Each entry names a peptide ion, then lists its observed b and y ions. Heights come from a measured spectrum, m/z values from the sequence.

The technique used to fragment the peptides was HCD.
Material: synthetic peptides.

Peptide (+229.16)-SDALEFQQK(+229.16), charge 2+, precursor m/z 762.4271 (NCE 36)
peak 1207.652 / 13.0 y8,
peak 1148.578 / 17.0 b8,
peak 1092.625 / 40.0 y7,
peak 1021.588 / 21.0 y6,
peak 1020.520 / 30.0 b7,
peak 908.504 / 33.0 y5,
peak 892.461 / 31.0 b6,
peak 779.461 / 51.0 y4,
peak 745.393 / 76.0 b5,
peak 632.393 / 30.0 y3,
peak 616.350 / 42.0 b4,
peak 504.334 / 37.0 y2,
peak 503.266 / 47.0 b3,
peak 432.229 / 100.0 b2,
peak 376.276 / 48.0 y1,
peak 317.202 / 18.0 b1

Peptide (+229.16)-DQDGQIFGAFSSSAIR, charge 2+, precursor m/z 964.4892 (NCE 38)
peak 1753.859 / 4.0 b15,
peak 1640.775 / 1.0 b14,
peak 1583.781 / 12.0 y15,
peak 1455.723 / 7.0 y14,
peak 1395.674 / 2.0 b11,
peak 1340.696 / 51.0 y13,
peak 1308.642 / 4.0 b10,
peak 1283.674 / 5.0 y12,
peak 1161.574 / 15.0 b9,
peak 1155.616 / 12.0 y11,
peak 1090.537 / 14.0 b8,
peak 1042.532 / 30.0 y10,
peak 1033.515 / 18.0 b7,
peak 895.463 / 25.0 y9,
peak 886.447 / 41.0 b6,
peak 838.442 / 7.0 y8,
peak 773.363 / 82.0 b5,
peak 767.405 / 8.0 y7,
peak 645.304 / 19.0 b4,
peak 620.336 / 11.0 y6,
peak 588.283 / 100.0 b3,
peak 533.304 / 7.0 y5,
peak 473.256 / 23.0 b2,
peak 446.272 / 10.0 y4,
peak 359.240 / 8.0 y3,
peak 345.197 / 78.0 b1,
peak 288.203 / 7.0 y2,
peak 175.119 / 71.0 y1

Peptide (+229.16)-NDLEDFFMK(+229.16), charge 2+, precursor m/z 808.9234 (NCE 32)
peak 1273.634 / 14.0 y8,
peak 1241.571 / 18.0 b8,
peak 1158.607 / 43.0 y7,
peak 1110.531 / 29.0 b7,
peak 1045.523 / 21.0 y6,
peak 963.462 / 28.0 b6,
peak 916.480 / 29.0 y5,
peak 816.394 / 100.0 b5,
peak 801.453 / 90.0 y4,
peak 701.367 / 31.0 b4,
peak 654.385 / 24.0 y3,
peak 572.324 / 22.0 b3,
peak 507.316 / 32.0 y2,
peak 459.240 / 85.0 b2,
peak 376.276 / 52.0 y1,
peak 344.213 / 23.0 b1

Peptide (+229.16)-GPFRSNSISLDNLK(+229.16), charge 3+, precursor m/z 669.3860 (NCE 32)
peak 918.546 / 25.0 y6,
peak 759.399 / 25.0 b12++,
peak 718.430 / 37.5 y4,
peak 702.378 / 100.0 b11++,
peak 644.864 / 12.5 b10++,
peak 603.403 / 75.0 y3,
peak 588.322 / 25.0 b9++,
peak 531.313 / 12.5 b3,
peak 489.360 / 25.0 y2,
peak 376.276 / 62.5 y1

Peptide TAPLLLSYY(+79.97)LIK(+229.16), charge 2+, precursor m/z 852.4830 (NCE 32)
peak 1321.737 / 10.0 y8,
peak 1208.653 / 41.0 y7,
peak 1095.569 / 100.0 y6,
peak 1008.537 / 36.0 y5,
peak 845.474 / 33.0 y4,
peak 766.441 / 15.0 y10++,
peak 661.372 / 3.0 y8++,
peak 609.397 / 6.0 b6,
peak 604.830 / 2.0 y7++,
peak 602.444 / 29.0 y3,
peak 548.288 / 3.0 y6++,
peak 496.313 / 18.0 b5,
peak 489.360 / 35.0 y2,
peak 383.229 / 15.0 b4,
peak 376.276 / 81.0 y1,
peak 270.145 / 18.0 b3,
peak 173.092 / 6.0 b2

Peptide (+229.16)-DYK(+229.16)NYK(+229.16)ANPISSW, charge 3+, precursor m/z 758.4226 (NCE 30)
peak 1131.636 / 1.9 y8,
peak 1035.085 / 7.6 b12++,
peak 991.569 / 17.0 b11++,
peak 965.035 / 13.2 y12++,
peak 948.053 / 26.4 b10++,
peak 891.511 / 9.4 b9++,
peak 883.504 / 3.8 y11++,
peak 842.985 / 100.0 b8++,
peak 785.963 / 17.0 b7++,
peak 750.445 / 24.5 b6++,
peak 703.341 / 1.9 y6,
peak 589.298 / 24.5 y5,
peak 571.816 / 7.6 b5++,
peak 508.260 / 1.9 b2,
peak 490.284 / 7.6 b4++,
peak 433.263 / 3.8 b3++,
peak 379.161 / 5.7 y3,
peak 345.197 / 20.8 b1,
peak 292.129 / 20.8 y2,
peak 205.097 / 28.3 y1

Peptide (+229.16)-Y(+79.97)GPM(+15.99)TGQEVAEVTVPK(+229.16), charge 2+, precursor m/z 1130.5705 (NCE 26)
peak 1787.812 / 16.0 b14,
peak 1587.696 / 6.0 b12,
peak 1488.628 / 3.0 b11,
peak 1385.784 / 3.0 y11,
peak 1359.585 / 4.0 b10,
peak 1288.548 / 5.0 b9,
peak 1189.480 / 3.0 b8,
peak 1071.661 / 3.0 y8,
peak 1060.437 / 3.0 b7,
peak 972.593 / 6.0 y7,
peak 901.556 / 3.0 y6,
peak 772.513 / 7.0 y5,
peak 673.445 / 12.0 y4,
peak 572.397 / 9.0 y3,
peak 530.221 / 3.0 b2,
peak 473.328 / 100.0 y2,
peak 473.200 / 6.0 b1,
peak 376.276 / 6.0 y1

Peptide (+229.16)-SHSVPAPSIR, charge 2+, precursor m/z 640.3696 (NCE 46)
peak 1105.620 / 5.0 b9,
peak 826.478 / 7.0 y8,
peak 808.451 / 5.0 b6,
peak 739.446 / 7.0 y7,
peak 543.325 / 8.0 y5,
peak 541.293 / 69.0 b3,
peak 472.288 / 23.0 y4,
peak 454.261 / 51.0 b2,
peak 317.202 / 41.0 b1,
peak 288.203 / 12.0 y2,
peak 175.119 / 100.0 y1

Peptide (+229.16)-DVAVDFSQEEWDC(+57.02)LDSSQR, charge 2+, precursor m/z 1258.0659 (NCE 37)
peak 1349.642 / 5.0 b10,
peak 1295.532 / 5.0 y10,
peak 1220.600 / 6.0 b9,
peak 1166.490 / 10.0 y9,
peak 1091.557 / 4.0 b8,
peak 980.410 / 7.0 y8,
peak 963.498 / 8.0 b7,
peak 876.466 / 15.0 b6,
peak 865.383 / 53.0 y7,
peak 729.398 / 85.0 b5,
peak 705.353 / 5.0 y6,
peak 614.371 / 33.0 b4,
peak 592.269 / 10.0 y5,
peak 515.303 / 81.0 b3,
peak 477.242 / 100.0 y4,
peak 444.266 / 58.0 b2,
peak 390.210 / 8.0 y3,
peak 345.197 / 92.0 b1,
peak 303.178 / 4.0 y2,
peak 175.119 / 20.0 y1

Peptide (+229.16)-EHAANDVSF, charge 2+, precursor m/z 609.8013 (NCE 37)
peak 966.484 / 2.0 b7,
peak 867.416 / 22.0 b6,
peak 752.389 / 5.0 b5,
peak 638.346 / 9.0 b4,
peak 567.309 / 16.0 b3,
peak 527.262 / 1.0 b8++,
peak 496.272 / 26.0 b2,
peak 483.746 / 2.0 b7++,
peak 434.212 / 100.0 b6++,
peak 376.698 / 19.0 b5++,
peak 359.213 / 6.0 b1,
peak 319.677 / 15.0 b4++,
peak 253.118 / 7.0 y2,
peak 166.086 / 8.0 y1

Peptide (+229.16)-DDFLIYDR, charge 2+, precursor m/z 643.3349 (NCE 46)
peak 941.473 / 5.0 y7,
peak 833.461 / 2.0 b5,
peak 826.446 / 12.0 y6,
peak 720.377 / 27.0 b4,
peak 679.377 / 3.0 y5,
peak 607.292 / 63.0 b3,
peak 566.293 / 4.0 y4,
peak 460.224 / 100.0 b2,
peak 453.209 / 6.0 y3,
peak 345.197 / 16.0 b1,
peak 290.146 / 6.0 y2,
peak 175.119 / 69.0 y1

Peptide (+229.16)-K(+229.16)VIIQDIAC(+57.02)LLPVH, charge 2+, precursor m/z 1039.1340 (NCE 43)
peak 1499.902 / 3.6 b9,
peak 1339.871 / 4.8 b8,
peak 1268.834 / 6.0 b7,
peak 1155.750 / 28.6 b6,
peak 1040.723 / 4.8 b5,
peak 912.665 / 11.9 b4,
peak 799.581 / 23.8 b3,
peak 750.455 / 4.8 b9++,
peak 686.497 / 19.1 b2,
peak 670.439 / 34.5 b8++,
peak 634.921 / 27.4 b7++,
peak 587.428 / 25.0 b1,
peak 465.282 / 2.4 y4,
peak 352.198 / 23.8 y3,
peak 255.145 / 10.7 y2,
peak 156.077 / 100.0 y1